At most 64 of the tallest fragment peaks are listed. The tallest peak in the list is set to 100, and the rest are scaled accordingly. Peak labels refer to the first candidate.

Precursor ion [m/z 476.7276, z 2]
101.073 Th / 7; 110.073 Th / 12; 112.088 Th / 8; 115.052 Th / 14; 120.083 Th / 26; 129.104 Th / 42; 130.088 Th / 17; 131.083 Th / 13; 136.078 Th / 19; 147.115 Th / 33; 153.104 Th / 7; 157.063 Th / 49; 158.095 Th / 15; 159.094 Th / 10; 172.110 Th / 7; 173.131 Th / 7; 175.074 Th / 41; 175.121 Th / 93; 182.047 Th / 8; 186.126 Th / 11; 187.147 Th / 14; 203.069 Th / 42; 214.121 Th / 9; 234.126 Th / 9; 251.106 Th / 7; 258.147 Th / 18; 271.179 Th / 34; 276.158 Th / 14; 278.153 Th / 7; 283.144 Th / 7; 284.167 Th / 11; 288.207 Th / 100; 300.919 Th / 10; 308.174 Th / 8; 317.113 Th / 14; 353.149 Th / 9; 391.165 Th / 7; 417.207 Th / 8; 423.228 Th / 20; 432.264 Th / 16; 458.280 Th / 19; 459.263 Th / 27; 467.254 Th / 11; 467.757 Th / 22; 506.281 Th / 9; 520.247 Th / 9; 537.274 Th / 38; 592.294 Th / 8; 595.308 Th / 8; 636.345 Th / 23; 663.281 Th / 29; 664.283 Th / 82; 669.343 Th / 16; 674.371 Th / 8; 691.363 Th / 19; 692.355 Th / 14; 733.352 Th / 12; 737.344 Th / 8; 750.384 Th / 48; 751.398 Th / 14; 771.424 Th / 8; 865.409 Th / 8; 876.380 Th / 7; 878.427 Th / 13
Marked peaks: 147.115 is y1 +K | 276.158 is y2 +E | 423.228 is y3 +F | 537.274 is y4 +N | 636.345 is y5 +V | 750.384 is y6 +N | 865.409 is y7 +D | 203.069 is b2 +SD | 317.113 is b3 +N | 129.104 is y1-H2O | 130.088 is y1-NH3 | 258.147 is y2-H2O | 520.247 is y4-NH3 | 733.352 is y6-NH3 | 175.074 is a2 | 391.165 is internal-NFE | 120.083 is imm(F)
Leading candidate: SDNVNFEK, high
PTMs: none
Chemical formula: C40H61N11O16
Calculated monoisotopic mass: 951.4298 Da
Precursor error: +11.4 ppm
Bonds covered: 7 of 7
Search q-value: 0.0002
Observed mass: 951.441 Da
Order not shown by the fragments: none

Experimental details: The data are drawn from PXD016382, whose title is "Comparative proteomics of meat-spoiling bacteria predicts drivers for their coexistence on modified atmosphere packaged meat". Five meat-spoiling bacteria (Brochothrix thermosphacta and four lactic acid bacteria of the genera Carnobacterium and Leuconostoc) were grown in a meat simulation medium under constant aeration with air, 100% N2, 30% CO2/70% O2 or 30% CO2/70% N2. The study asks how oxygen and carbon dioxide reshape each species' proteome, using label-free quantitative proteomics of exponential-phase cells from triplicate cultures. Digestion was done with trypsin. MS/MS on Q Exactive HF-X, fragmentation by HCD.